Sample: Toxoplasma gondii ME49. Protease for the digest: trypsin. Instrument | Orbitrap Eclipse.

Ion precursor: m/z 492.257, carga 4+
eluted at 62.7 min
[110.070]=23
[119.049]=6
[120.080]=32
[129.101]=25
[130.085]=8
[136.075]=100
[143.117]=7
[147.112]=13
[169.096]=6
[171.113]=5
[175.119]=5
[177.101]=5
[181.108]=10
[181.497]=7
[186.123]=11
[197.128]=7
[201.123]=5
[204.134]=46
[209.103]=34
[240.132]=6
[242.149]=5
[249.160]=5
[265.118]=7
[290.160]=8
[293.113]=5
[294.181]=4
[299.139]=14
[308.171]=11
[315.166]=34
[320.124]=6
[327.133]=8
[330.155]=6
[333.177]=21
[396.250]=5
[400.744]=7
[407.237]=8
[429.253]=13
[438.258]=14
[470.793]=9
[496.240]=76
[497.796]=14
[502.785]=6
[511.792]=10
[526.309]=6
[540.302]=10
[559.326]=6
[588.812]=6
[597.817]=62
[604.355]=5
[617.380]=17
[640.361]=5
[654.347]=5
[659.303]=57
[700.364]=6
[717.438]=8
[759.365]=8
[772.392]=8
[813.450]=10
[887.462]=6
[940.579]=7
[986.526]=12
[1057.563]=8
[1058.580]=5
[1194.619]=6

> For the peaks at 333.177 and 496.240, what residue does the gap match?
A difference of 163.063 is observed; it matches tyrosine (Y), residue mass 163.063.

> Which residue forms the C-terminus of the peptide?
Lysine, written K.

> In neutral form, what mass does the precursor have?
The value is 1964.999 Da, the product of (m/z − 1.00728) and 4.

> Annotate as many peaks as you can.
[(147.11, "y1 +K"), (204.13, "y2 +G"), (333.18, "y3 +E"), (496.24, "y4 +Y"), (659.30, "y5 +Y"), (330.16, "y5++"), (772.39, "y6 +L"), (209.10, "b2 +HA"), (308.17, "b3 +V"), (604.36, "b6 +KPA"), (717.44, "b7 +L"), (438.26, "b9++ +TG"), (511.79, "b10++ +F"), (540.30, "b11++ +G"), (1194.62, "b12 +D"), (597.82, "b12++"), (129.10, "y1-H2O"), (130.09, "y1-NH3"), (186.12, "y2-H2O"), (315.17, "y3-H2O"), (290.16, "b3-H2O"), (400.74, "b8-H2O++"), (429.25, "b9-H2O++"), (502.79, "b10-H2O++"), (588.81, "b12-H2O++"), (181.11, "a2"), (143.12, "int. AV-CO"), (169.10, "int. PA"), (171.11, "int. AV"), (265.12, "int. YE-CO"), (293.11, "int. YE"), (299.14, "int. YY-CO"), (320.12, "int. FGD"), (327.13, "int. YY"), (110.07, "imm H"), (120.08, "imm F"), (136.08, "imm Y")]

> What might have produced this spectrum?
HAVKPALTGFGDLYYEGK
Match confidence: 0.99

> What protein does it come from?
PSP protein (TGME49_314740, S8G2M6), residues 380 to 397.

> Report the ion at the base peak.
The annotation at m/z 136.075 is imm Y, which stands for the immonium ion of tyrosine.

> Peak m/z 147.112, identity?
What appears at m/z 147.112 is y1, namely the last residue (K), charge 1+.